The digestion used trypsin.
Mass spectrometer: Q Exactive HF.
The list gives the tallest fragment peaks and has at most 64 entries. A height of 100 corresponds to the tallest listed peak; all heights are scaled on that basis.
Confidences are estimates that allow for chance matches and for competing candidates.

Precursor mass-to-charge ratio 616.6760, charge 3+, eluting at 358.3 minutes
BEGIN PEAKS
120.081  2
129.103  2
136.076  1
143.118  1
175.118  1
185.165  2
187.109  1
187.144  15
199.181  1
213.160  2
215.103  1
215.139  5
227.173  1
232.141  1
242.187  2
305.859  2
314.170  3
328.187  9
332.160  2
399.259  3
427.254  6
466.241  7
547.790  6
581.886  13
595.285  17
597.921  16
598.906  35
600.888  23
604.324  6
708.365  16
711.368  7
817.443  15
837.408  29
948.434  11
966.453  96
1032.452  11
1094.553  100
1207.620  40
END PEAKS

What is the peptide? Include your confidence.
TLLVDVLKEELESFGR [confident]

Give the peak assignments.
120.081  F immonium
175.118  y1
185.165  LV-CO internal
187.109  VD-CO internal
187.144  a2
213.160  LV internal
215.103  VD internal
215.139  b2
232.141  y2
242.187  LK internal
314.170  VDV internal
328.187  LVD internal
427.254  LVDV internal
466.241  y4
595.285  y5
604.324  y10^2
708.365  y6
711.368  y12^2
817.443  y14^2
837.408  y7
948.434  y8-H2O
966.453  y8
1094.553  y9
1207.620  y10

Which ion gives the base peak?
You are looking at y9 at m/z 1094.553, which corresponds to the last 9 residues (KEELESFGR), charge 1+.

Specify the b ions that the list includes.
b2.